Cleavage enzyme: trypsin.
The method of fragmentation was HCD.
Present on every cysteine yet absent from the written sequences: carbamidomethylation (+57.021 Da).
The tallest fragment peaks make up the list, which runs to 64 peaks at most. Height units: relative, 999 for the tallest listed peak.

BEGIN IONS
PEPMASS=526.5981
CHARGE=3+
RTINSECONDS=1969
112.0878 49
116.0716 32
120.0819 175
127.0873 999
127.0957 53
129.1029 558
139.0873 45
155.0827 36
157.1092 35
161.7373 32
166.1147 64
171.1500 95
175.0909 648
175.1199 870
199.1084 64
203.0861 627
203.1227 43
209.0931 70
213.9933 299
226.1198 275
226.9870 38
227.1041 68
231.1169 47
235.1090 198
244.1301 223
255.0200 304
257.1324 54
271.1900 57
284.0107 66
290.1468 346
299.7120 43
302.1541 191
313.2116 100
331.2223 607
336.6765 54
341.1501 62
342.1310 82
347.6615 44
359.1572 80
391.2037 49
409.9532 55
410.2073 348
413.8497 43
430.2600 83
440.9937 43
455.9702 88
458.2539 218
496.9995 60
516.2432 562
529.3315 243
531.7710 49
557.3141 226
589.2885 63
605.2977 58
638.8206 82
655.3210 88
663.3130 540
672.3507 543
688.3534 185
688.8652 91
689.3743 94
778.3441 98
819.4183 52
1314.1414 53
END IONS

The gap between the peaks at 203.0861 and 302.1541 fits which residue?
The observed gap, 99.0680, agrees with the residue mass of valine (V), 99.0684.

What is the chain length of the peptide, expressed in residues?
It has 13 residues.

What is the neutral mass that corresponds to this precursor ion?
The expression (m/z − 1.00728) × 3 evaluates to 1576.772 Da.

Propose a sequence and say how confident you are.
AMVVDKDFPEDRR
Est. probability: 99%
Next best: none found

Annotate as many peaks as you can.
112.0878 imm R-NH3, 120.0819 imm F, 157.1092 y(1)-H2O+, 166.1147 y(2)++, 175.0909 a(2)+, 175.1199 y(1)+, 199.1084 internal-PE-CO, 203.0861 b(2)+, 203.1227 internal-MV-CO, 209.0931 internal-PE-H2O, 227.1041 internal-PE, 231.1169 internal-MV, 244.1301 internal-DK, 302.1541 b(3)+, 313.2116 y(2)-H2O+, 331.2223 y(2)+, 336.6765 y(5)++, 342.1310 internal-PED, 359.1572 internal-DKD, 410.2073 y(6)++, 516.2432 b(5)+, 531.7710 y(8)++, 589.2885 y(9)++, 638.8206 y(10)++, 655.3210 y(5)-NH3+, 672.3507 y(5)+, 688.3534 y(11)++, 819.4183 y(6)+

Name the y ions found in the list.
y1, y2, y5, y6, y8, y9, y10 and y11.

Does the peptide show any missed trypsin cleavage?
Cleavage was missed after K6 and R12, for a total of 2.